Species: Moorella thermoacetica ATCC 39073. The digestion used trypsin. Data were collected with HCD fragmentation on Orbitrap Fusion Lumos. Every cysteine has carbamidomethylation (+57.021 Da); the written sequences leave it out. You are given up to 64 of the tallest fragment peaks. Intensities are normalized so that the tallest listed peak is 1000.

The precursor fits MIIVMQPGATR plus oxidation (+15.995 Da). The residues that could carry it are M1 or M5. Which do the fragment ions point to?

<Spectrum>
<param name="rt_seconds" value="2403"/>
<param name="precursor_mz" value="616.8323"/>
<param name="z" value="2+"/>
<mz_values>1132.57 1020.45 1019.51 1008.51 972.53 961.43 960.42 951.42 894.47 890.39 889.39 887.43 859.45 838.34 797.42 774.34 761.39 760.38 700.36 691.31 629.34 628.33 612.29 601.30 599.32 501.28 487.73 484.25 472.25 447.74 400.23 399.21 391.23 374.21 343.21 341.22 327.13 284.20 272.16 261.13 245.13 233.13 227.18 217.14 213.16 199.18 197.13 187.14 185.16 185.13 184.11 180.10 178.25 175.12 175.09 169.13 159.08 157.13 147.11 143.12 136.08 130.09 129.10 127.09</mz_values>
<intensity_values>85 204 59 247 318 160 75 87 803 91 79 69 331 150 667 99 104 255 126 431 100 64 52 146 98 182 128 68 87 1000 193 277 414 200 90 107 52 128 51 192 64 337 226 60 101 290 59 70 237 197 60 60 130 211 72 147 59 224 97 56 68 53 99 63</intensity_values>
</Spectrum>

Site: M1. Peptide: M(+15.99)IIVMQPGATR. Fits M1, not M5: y7 at 760.38, y8 at 859.45 and y9 at 972.53.

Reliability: fairly confident
Identified fragments: a2 = 233.13, y8 = 859.45, y9 = 972.53, y7 = 760.38, y1 = 175.12, b3 = 374.21, b2 = 261.13, y5 = 501.28, y6 = 629.34, y5-NH3 = 484.25, b2-CH4SO = 197.13
Probable second peptide in the scan: AIVIM(+15.99)PDNMSK, charge 2, m/z 617.81; its peaks: y1 = 147.11, b2 = 185.13, b3 = 284.20, y6 = 691.31, y7 = 838.34, y8 = 951.42